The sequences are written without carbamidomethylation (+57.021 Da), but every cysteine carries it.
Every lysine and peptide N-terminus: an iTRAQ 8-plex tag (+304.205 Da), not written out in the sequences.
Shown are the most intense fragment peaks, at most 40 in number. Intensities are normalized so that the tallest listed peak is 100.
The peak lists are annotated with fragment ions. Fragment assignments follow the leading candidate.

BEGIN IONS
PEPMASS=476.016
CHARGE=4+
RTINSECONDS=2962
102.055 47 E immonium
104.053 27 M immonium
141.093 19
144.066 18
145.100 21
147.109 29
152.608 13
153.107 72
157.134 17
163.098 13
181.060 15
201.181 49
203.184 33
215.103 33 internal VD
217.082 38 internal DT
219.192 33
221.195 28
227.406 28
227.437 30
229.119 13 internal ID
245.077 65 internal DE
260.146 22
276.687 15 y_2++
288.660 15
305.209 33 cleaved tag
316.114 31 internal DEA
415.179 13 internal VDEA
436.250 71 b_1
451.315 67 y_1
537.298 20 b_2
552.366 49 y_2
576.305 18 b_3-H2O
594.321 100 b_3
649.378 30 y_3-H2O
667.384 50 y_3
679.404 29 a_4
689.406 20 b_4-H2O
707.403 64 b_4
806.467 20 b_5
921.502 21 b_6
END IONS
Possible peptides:
* MTGLVDEAIDTK (prob. 99%)
Intensity explained: 66%; Backbone bonds with an ion: 9 of 11

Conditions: Sample: Capra hircus. The sample was digested using trypsin. The mass spectrometer used for acquisition was Q Exactive HF.